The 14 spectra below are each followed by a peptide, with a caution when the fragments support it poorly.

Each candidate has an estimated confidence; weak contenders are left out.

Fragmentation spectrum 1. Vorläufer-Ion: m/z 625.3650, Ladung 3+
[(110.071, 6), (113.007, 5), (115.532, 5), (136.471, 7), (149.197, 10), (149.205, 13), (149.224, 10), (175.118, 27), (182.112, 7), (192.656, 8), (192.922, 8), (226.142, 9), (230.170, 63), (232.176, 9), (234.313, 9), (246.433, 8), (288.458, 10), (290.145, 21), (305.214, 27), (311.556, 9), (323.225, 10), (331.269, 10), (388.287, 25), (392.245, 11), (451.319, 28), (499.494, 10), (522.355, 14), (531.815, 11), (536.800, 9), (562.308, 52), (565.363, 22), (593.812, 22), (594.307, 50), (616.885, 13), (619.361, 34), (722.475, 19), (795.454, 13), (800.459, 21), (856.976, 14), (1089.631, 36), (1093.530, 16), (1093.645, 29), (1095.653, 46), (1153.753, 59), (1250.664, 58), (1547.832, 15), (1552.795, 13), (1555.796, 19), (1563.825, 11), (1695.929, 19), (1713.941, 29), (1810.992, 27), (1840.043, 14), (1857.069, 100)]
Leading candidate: no confident match

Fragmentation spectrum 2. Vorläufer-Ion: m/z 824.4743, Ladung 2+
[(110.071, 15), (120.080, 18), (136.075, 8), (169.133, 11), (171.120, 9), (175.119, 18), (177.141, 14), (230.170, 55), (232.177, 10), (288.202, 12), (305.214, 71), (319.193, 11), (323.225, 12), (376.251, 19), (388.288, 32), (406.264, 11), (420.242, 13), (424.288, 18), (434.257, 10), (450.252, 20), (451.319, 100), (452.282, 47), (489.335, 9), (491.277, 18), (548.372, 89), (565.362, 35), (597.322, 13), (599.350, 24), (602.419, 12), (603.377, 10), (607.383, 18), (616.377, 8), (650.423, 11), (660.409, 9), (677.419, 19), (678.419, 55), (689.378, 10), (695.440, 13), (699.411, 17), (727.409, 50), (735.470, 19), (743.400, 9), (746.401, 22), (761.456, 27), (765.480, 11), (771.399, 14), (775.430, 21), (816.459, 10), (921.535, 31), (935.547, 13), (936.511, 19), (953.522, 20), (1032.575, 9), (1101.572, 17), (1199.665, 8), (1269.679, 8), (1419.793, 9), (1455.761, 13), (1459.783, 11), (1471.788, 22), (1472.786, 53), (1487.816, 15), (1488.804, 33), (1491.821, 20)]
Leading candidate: (+304.21)-FFQPEFPK(+304.21) [likely]
Labelled peaks:
[(110.071, 15) = n/a, (120.080, 18) = immonium F, (136.075, 8) = n/a, (169.133, 11) = n/a, (171.120, 9) = n/a, (175.119, 18) = n/a, (177.141, 14) = n/a, (230.170, 55) = n/a, (232.177, 10) = n/a, (288.202, 12) = n/a, (305.214, 71) = tag ion, (319.193, 11) = n/a, (323.225, 12) = n/a, (376.251, 19) = n/a, (388.288, 32) = n/a, (406.264, 11) = n/a, (420.242, 13) = n/a, (424.288, 18) = a1, (434.257, 10) = n/a, (450.252, 20) = n/a, (451.319, 100) = y1, (452.282, 47) = b1, (489.335, 9) = n/a, (491.277, 18) = n/a, (548.372, 89) = y2, (565.362, 35) = n/a, (597.322, 13) = n/a, (599.350, 24) = b2, (602.419, 12) = n/a, (603.377, 10) = n/a, (607.383, 18) = n/a, (616.377, 8) = n/a, (650.423, 11) = n/a, (660.409, 9) = n/a, (677.419, 19) = n/a, (678.419, 55) = y3-NH3, (689.378, 10) = n/a, (695.440, 13) = y3, (699.411, 17) = a3, (727.409, 50) = b3, (735.470, 19) = n/a, (743.400, 9) = n/a, (746.401, 22) = n/a, (761.456, 27) = n/a, (765.480, 11) = n/a, (771.399, 14) = n/a, (775.430, 21) = n/a, (816.459, 10) = n/a, (921.535, 31) = y5, (935.547, 13) = n/a, (936.511, 19) = n/a, (953.522, 20) = n/a, (1032.575, 9) = y6-NH3, (1101.572, 17) = n/a, (1199.665, 8) = n/a, (1269.679, 8) = n/a, (1419.793, 9) = n/a, (1455.761, 13) = n/a, (1459.783, 11) = n/a, (1471.788, 22) = n/a, (1472.786, 53) = n/a, (1487.816, 15) = n/a, (1488.804, 33) = n/a, (1491.821, 20) = n/a]

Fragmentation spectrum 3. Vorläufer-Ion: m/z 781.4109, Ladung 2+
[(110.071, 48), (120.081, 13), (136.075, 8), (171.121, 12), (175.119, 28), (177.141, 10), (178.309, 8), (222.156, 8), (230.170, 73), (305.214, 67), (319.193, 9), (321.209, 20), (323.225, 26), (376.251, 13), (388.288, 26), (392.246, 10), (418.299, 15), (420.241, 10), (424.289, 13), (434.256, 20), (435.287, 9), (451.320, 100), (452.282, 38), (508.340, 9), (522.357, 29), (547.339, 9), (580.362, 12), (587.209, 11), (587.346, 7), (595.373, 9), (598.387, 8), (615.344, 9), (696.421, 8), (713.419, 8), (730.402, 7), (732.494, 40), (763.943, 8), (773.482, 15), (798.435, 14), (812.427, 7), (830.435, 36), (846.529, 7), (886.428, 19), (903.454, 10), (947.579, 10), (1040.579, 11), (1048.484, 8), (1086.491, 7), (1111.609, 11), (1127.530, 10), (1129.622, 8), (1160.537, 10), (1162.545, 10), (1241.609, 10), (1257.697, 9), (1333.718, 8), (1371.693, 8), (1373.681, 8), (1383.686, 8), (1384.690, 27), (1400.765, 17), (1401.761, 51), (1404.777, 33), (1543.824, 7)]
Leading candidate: no peptide assigned

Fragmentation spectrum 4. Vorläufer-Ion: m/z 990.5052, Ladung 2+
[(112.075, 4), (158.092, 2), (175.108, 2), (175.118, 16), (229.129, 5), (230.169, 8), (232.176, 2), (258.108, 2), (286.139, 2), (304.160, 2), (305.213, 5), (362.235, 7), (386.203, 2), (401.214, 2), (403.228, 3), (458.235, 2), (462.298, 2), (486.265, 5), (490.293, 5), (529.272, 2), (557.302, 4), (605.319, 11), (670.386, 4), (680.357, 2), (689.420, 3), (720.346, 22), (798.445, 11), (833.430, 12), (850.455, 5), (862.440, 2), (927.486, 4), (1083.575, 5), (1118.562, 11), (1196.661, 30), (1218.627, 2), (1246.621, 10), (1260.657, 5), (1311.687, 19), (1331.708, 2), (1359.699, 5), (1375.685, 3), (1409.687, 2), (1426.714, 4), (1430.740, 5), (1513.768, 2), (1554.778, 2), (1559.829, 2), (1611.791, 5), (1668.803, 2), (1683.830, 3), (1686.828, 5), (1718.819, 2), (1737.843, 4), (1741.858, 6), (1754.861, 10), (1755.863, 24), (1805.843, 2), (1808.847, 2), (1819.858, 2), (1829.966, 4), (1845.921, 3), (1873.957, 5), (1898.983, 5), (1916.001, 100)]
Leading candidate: no peptide assigned

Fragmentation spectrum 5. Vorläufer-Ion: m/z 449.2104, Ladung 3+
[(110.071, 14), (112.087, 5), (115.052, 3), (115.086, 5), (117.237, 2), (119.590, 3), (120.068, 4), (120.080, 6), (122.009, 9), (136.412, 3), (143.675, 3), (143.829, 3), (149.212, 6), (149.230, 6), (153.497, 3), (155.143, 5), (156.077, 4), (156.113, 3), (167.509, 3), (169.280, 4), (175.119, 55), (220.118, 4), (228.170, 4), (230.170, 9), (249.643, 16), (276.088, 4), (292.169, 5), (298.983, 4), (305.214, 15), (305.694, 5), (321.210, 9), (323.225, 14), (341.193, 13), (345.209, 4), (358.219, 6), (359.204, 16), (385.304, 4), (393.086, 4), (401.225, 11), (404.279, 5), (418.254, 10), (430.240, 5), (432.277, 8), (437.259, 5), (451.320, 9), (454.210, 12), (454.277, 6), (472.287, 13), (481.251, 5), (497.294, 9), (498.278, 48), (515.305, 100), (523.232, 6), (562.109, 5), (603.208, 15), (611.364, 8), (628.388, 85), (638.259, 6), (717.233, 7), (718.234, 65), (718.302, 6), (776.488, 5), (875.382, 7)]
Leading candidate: [+304.2071]-C[+45.9877]C[+45.9877]DIPSRR [probable]
Labelled peaks:
[(110.071, 14) = n/a, (112.087, 5) = immonium R-NH3, (115.052, 3) = n/a, (115.086, 5) = n/a, (117.237, 2) = n/a, (119.590, 3) = n/a, (120.068, 4) = n/a, (120.080, 6) = n/a, (122.009, 9) = n/a, (136.412, 3) = n/a, (143.675, 3) = n/a, (143.829, 3) = n/a, (149.212, 6) = n/a, (149.230, 6) = n/a, (153.497, 3) = n/a, (155.143, 5) = n/a, (156.077, 4) = n/a, (156.113, 3) = n/a, (167.509, 3) = n/a, (169.280, 4) = n/a, (175.119, 55) = y1, (220.118, 4) = n/a, (228.170, 4) = n/a, (230.170, 9) = n/a, (249.643, 16) = y4-NH3^2, (276.088, 4) = n/a, (292.169, 5) = n/a, (298.983, 4) = n/a, (305.214, 15) = tag ion, (305.694, 5) = y5-H2O^2, (321.210, 9) = n/a, (323.225, 14) = n/a, (341.193, 13) = internal PSR, (345.209, 4) = n/a, (358.219, 6) = n/a, (359.204, 16) = n/a, (385.304, 4) = n/a, (393.086, 4) = n/a, (401.225, 11) = y3-NH3, (404.279, 5) = n/a, (418.254, 10) = y3, (430.240, 5) = n/a, (432.277, 8) = n/a, (437.259, 5) = n/a, (451.320, 9) = n/a, (454.210, 12) = b1, (454.277, 6) = internal IPSR, (472.287, 13) = n/a, (481.251, 5) = n/a, (497.294, 9) = y4-H2O, (498.278, 48) = y4-NH3, (515.305, 100) = y4, (523.232, 6) = n/a, (562.109, 5) = n/a, (603.208, 15) = b2, (611.364, 8) = y5-NH3, (628.388, 85) = y5, (638.259, 6) = n/a, (717.233, 7) = n/a, (718.234, 65) = b3, (718.302, 6) = n/a, (776.488, 5) = n/a, (875.382, 7) = y7-NH3]

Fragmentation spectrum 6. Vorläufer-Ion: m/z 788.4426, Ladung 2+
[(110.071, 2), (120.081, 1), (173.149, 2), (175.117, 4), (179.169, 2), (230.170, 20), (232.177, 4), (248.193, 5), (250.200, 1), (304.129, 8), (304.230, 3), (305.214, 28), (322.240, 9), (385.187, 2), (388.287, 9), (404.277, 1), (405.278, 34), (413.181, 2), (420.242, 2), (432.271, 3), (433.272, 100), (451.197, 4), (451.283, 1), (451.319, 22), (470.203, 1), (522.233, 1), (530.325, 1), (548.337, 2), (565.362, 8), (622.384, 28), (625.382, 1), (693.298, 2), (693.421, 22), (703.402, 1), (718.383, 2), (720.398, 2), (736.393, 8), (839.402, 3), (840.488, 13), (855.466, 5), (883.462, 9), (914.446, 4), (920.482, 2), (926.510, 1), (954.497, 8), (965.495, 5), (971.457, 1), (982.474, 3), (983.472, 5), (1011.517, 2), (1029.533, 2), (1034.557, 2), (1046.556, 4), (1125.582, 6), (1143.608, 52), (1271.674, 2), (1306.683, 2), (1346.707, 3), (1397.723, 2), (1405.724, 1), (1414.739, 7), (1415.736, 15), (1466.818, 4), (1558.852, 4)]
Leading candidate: no reliable match

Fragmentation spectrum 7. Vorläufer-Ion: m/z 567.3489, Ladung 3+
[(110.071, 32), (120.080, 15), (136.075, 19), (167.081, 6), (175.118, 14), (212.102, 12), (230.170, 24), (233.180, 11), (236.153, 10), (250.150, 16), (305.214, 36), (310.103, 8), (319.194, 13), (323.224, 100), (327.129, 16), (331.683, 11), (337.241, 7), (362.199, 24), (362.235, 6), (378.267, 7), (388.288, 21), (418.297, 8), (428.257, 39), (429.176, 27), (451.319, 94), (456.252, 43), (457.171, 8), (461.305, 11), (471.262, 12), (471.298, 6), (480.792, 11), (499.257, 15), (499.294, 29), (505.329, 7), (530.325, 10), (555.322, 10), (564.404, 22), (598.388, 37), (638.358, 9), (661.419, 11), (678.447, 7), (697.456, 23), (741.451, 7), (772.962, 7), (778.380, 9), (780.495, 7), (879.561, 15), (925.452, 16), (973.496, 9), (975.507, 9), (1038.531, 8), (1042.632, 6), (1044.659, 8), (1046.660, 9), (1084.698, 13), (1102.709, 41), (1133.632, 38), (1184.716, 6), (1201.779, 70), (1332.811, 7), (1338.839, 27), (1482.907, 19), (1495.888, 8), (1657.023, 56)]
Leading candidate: no peptide assigned

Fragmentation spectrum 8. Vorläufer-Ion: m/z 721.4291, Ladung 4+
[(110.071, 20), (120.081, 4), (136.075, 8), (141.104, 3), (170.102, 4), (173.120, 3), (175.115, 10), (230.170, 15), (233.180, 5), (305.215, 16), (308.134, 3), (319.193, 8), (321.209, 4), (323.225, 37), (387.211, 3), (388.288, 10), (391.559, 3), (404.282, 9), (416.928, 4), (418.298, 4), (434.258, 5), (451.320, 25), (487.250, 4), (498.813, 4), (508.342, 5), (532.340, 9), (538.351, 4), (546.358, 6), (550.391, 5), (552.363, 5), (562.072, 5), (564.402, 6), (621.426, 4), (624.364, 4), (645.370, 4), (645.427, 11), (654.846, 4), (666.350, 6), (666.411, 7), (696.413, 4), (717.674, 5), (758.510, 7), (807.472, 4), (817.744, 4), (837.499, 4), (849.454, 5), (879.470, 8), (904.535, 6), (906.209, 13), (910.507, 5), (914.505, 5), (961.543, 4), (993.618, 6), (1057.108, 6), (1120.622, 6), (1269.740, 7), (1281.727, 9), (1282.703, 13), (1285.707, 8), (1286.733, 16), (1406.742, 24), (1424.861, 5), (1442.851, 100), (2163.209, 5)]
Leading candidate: no confident match

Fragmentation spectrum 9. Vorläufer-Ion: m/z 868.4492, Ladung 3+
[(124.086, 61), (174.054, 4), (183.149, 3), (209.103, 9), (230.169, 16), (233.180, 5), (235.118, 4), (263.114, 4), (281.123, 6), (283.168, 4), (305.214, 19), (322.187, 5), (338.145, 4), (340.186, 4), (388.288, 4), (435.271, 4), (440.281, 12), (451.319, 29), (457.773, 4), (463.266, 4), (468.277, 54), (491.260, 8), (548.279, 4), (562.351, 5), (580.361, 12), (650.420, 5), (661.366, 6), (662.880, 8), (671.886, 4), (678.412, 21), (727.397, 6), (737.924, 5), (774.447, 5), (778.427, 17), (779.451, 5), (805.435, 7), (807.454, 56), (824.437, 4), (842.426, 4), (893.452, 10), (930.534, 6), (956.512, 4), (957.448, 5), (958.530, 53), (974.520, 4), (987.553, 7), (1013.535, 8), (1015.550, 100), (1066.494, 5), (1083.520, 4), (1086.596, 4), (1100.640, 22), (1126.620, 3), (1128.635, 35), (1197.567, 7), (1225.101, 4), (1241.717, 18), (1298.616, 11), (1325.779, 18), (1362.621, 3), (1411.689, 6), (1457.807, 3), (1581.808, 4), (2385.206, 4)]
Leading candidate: none found

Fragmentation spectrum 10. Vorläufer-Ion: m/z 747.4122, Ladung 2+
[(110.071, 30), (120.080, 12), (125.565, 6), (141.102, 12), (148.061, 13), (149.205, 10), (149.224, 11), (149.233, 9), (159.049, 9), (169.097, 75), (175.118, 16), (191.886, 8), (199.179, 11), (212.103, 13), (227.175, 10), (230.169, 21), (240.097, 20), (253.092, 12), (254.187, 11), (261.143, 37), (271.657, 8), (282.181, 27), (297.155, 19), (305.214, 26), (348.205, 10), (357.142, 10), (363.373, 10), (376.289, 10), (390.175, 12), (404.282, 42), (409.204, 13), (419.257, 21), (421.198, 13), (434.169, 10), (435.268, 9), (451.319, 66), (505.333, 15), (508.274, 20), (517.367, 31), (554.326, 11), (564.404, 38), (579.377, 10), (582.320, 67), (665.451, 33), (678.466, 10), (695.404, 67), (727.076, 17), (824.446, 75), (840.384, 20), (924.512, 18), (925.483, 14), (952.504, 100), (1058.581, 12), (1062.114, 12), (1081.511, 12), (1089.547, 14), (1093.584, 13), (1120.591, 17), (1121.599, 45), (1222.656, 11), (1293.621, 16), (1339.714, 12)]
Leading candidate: (+304.21)-NYLEQPAILE [probable]
Molecular formula: C62[13C]7H109N13[15N]2O21; Precursor mass error: +0.0 ppm; Cleavages seen: 8 of 9; Order not fixed by the main ion series: P6-A7
Labelled peaks:
[(110.071, 30) = n/a, (120.080, 12) = n/a, (125.565, 6) = n/a, (141.102, 12) = n/a, (148.061, 13) = y1, (149.205, 10) = n/a, (149.224, 11) = n/a, (149.233, 9) = n/a, (159.049, 9) = n/a, (169.097, 75) = n/a, (175.118, 16) = n/a, (191.886, 8) = n/a, (199.179, 11) = n/a, (212.103, 13) = n/a, (227.175, 10) = n/a, (230.169, 21) = n/a, (240.097, 20) = n/a, (253.092, 12) = n/a, (254.187, 11) = n/a, (261.143, 37) = y2, (271.657, 8) = n/a, (282.181, 27) = internal PAI, (297.155, 19) = internal QPA, (305.214, 26) = tag ion, (348.205, 10) = n/a, (357.142, 10) = n/a, (363.373, 10) = n/a, (376.289, 10) = n/a, (390.175, 12) = n/a, (404.282, 42) = n/a, (409.204, 13) = n/a, (419.257, 21) = b1, (421.198, 13) = n/a, (434.169, 10) = n/a, (435.268, 9) = n/a, (451.319, 66) = n/a, (505.333, 15) = n/a, (508.274, 20) = n/a, (517.367, 31) = n/a, (554.326, 11) = a2, (564.404, 38) = n/a, (579.377, 10) = n/a, (582.320, 67) = b2, (665.451, 33) = n/a, (678.466, 10) = n/a, (695.404, 67) = b3, (727.076, 17) = n/a, (824.446, 75) = b4, (840.384, 20) = n/a, (924.512, 18) = a5, (925.483, 14) = n/a, (952.504, 100) = b5, (1058.581, 12) = n/a, (1062.114, 12) = n/a, (1081.511, 12) = n/a, (1089.547, 14) = n/a, (1093.584, 13) = n/a, (1120.591, 17) = b7, (1121.599, 45) = n/a, (1222.656, 11) = n/a, (1293.621, 16) = n/a, (1339.714, 12) = n/a]

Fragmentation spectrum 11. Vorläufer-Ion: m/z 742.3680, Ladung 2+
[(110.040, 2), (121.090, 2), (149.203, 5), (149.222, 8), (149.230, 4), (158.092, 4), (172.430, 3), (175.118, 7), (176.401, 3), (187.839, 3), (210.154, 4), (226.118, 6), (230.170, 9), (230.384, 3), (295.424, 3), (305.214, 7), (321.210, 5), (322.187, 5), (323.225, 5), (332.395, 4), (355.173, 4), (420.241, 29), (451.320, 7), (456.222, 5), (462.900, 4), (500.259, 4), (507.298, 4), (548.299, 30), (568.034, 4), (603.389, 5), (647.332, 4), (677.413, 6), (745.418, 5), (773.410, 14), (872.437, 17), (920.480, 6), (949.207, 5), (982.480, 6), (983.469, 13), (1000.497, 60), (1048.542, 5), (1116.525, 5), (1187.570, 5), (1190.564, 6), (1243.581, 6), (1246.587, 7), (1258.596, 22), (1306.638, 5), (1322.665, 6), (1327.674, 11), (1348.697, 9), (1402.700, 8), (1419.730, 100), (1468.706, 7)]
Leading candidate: (+304.21)-DQPQFQNM(+15.99)R [probable]
Molecular formula: C56[13C]7H99N17[15N]2O20S; Precursor mass error: +0.3 ppm; Cleavages seen: 6 of 8; Order not fixed by the main ion series: P3-Q4, N7-M8
Labelled peaks:
[(110.040, 2) = n/a, (121.090, 2) = n/a, (149.203, 5) = n/a, (149.222, 8) = n/a, (149.230, 4) = n/a, (158.092, 4) = y1-NH3, (172.430, 3) = n/a, (175.118, 7) = y1, (176.401, 3) = n/a, (187.839, 3) = n/a, (210.154, 4) = n/a, (226.118, 6) = n/a, (230.170, 9) = n/a, (230.384, 3) = n/a, (295.424, 3) = n/a, (305.214, 7) = tag ion, (321.210, 5) = n/a, (322.187, 5) = n/a, (323.225, 5) = n/a, (332.395, 4) = n/a, (355.173, 4) = n/a, (420.241, 29) = b1, (451.320, 7) = n/a, (456.222, 5) = n/a, (462.900, 4) = n/a, (500.259, 4) = y4-CH4SO, (507.298, 4) = n/a, (548.299, 30) = b2, (568.034, 4) = n/a, (603.389, 5) = n/a, (647.332, 4) = n/a, (677.413, 6) = n/a, (745.418, 5) = a4, (773.410, 14) = b4, (872.437, 17) = y7-CH4SO, (920.480, 6) = b5, (949.207, 5) = n/a, (982.480, 6) = n/a, (983.469, 13) = n/a, (1000.497, 60) = y8-CH4SO, (1048.542, 5) = b6, (1116.525, 5) = n/a, (1187.570, 5) = n/a, (1190.564, 6) = n/a, (1243.581, 6) = n/a, (1246.587, 7) = n/a, (1258.596, 22) = n/a, (1306.638, 5) = n/a, (1322.665, 6) = n/a, (1327.674, 11) = n/a, (1348.697, 9) = n/a, (1402.700, 8) = n/a, (1419.730, 100) = n/a, (1468.706, 7) = n/a]

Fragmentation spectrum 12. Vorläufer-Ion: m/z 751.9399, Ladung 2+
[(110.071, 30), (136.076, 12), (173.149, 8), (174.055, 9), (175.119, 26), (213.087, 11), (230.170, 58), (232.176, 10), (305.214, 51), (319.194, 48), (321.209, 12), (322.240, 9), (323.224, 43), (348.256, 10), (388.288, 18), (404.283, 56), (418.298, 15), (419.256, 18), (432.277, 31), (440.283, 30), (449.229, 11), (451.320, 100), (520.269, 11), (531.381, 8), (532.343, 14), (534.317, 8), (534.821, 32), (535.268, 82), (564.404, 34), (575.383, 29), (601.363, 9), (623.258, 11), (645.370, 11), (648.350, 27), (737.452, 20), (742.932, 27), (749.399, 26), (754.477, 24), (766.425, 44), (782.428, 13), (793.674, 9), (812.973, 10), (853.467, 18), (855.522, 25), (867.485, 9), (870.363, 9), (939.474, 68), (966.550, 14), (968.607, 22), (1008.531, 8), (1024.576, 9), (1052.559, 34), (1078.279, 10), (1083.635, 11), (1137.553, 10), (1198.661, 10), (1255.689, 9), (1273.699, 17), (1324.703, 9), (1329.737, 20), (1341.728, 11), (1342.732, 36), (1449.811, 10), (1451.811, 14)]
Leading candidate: (+304.21)-DDLYGAIK(+304.21) [possible]
Labelled peaks:
[(110.071, 30) = n/a, (136.076, 12) = immonium Y, (173.149, 8) = n/a, (174.055, 9) = n/a, (175.119, 26) = n/a, (213.087, 11) = n/a, (230.170, 58) = n/a, (232.176, 10) = n/a, (305.214, 51) = tag ion, (319.194, 48) = n/a, (321.209, 12) = n/a, (322.240, 9) = n/a, (323.224, 43) = n/a, (348.256, 10) = n/a, (388.288, 18) = n/a, (404.283, 56) = n/a, (418.298, 15) = n/a, (419.256, 18) = n/a, (432.277, 31) = n/a, (440.283, 30) = n/a, (449.229, 11) = n/a, (451.320, 100) = y1, (520.269, 11) = n/a, (531.381, 8) = n/a, (532.343, 14) = n/a, (534.317, 8) = n/a, (534.821, 32) = n/a, (535.268, 82) = b2, (564.404, 34) = y2, (575.383, 29) = n/a, (601.363, 9) = n/a, (623.258, 11) = n/a, (645.370, 11) = n/a, (648.350, 27) = b3, (737.452, 20) = n/a, (742.932, 27) = precursor-H2O^2, (749.399, 26) = n/a, (754.477, 24) = n/a, (766.425, 44) = n/a, (782.428, 13) = n/a, (793.674, 9) = n/a, (812.973, 10) = n/a, (853.467, 18) = n/a, (855.522, 25) = y5, (867.485, 9) = n/a, (870.363, 9) = n/a, (939.474, 68) = b6, (966.550, 14) = n/a, (968.607, 22) = y6, (1008.531, 8) = n/a, (1024.576, 9) = n/a, (1052.559, 34) = b7, (1078.279, 10) = n/a, (1083.635, 11) = y7, (1137.553, 10) = n/a, (1198.661, 10) = n/a, (1255.689, 9) = n/a, (1273.699, 17) = n/a, (1324.703, 9) = n/a, (1329.737, 20) = n/a, (1341.728, 11) = n/a, (1342.732, 36) = n/a, (1449.811, 10) = n/a, (1451.811, 14) = n/a]

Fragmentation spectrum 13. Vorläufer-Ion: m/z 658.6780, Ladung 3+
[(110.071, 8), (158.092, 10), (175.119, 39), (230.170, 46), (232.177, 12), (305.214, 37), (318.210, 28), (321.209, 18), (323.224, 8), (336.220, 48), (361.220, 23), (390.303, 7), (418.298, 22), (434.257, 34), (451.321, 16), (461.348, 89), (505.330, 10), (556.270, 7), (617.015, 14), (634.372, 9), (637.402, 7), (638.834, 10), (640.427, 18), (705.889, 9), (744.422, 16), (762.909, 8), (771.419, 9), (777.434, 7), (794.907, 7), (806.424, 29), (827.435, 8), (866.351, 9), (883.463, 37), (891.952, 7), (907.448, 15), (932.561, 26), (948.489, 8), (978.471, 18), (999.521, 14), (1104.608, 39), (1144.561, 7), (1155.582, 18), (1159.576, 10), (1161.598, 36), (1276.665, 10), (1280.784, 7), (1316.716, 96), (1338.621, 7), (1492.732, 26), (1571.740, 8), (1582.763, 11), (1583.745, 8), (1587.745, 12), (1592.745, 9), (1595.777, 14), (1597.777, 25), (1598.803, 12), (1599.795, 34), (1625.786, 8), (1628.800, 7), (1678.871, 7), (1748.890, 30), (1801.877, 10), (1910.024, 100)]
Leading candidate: (+304.21)-LSEGDGDK(+304.21)NQM(+15.99)R [probable]
Molecular formula: C68[13C]14H138N20[15N]4O29S; Precursor mass error: -0.6 ppm; Cleavages seen: 8 of 11; Order not fixed by the main ion series: G4-D5, G6-D7, Q10-M11
Labelled peaks:
[(110.071, 8) = n/a, (158.092, 10) = y1-NH3, (175.119, 39) = y1, (230.170, 46) = n/a, (232.177, 12) = n/a, (305.214, 37) = tag ion, (318.210, 28) = n/a, (321.209, 18) = n/a, (323.224, 8) = n/a, (336.220, 48) = n/a, (361.220, 23) = n/a, (390.303, 7) = a1, (418.298, 22) = b1, (434.257, 34) = n/a, (451.321, 16) = n/a, (461.348, 89) = n/a, (505.330, 10) = b2, (556.270, 7) = n/a, (617.015, 14) = n/a, (634.372, 9) = b3, (637.402, 7) = n/a, (638.834, 10) = n/a, (640.427, 18) = n/a, (705.889, 9) = b8^2, (744.422, 16) = n/a, (762.909, 8) = b9^2, (771.419, 9) = n/a, (777.434, 7) = n/a, (794.907, 7) = n/a, (806.424, 29) = b5, (827.435, 8) = n/a, (866.351, 9) = n/a, (883.463, 37) = n/a, (891.952, 7) = b11-NH3^2, (907.448, 15) = n/a, (932.561, 26) = y5-CH4SO, (948.489, 8) = n/a, (978.471, 18) = b7, (999.521, 14) = n/a, (1104.608, 39) = y7-CH4SO, (1144.561, 7) = n/a, (1155.582, 18) = n/a, (1159.576, 10) = n/a, (1161.598, 36) = n/a, (1276.665, 10) = n/a, (1280.784, 7) = n/a, (1316.716, 96) = n/a, (1338.621, 7) = n/a, (1492.732, 26) = y11-CH4SO, (1571.740, 8) = n/a, (1582.763, 11) = n/a, (1583.745, 8) = n/a, (1587.745, 12) = n/a, (1592.745, 9) = n/a, (1595.777, 14) = n/a, (1597.777, 25) = n/a, (1598.803, 12) = n/a, (1599.795, 34) = n/a, (1625.786, 8) = n/a, (1628.800, 7) = n/a, (1678.871, 7) = n/a, (1748.890, 30) = n/a, (1801.877, 10) = n/a, (1910.024, 100) = n/a]

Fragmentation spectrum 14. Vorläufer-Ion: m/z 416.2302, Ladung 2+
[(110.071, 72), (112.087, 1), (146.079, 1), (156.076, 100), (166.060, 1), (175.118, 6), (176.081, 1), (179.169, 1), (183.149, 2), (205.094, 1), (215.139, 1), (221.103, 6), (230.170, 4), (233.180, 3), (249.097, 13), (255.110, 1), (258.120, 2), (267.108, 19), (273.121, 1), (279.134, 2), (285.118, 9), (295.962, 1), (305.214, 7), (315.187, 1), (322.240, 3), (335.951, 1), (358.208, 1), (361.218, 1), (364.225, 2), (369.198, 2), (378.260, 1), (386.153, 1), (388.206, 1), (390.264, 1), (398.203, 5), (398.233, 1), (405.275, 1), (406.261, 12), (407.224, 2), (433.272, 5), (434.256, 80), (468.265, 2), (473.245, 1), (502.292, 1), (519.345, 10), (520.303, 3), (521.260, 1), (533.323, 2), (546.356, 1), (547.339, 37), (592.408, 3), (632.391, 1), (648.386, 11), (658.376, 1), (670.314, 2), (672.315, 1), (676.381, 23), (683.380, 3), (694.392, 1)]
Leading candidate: no peptide assigned

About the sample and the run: Taxon: Mus musculus. The digestion used trypsin. What were the spectra measured on? Orbitrap Fusion Lumos.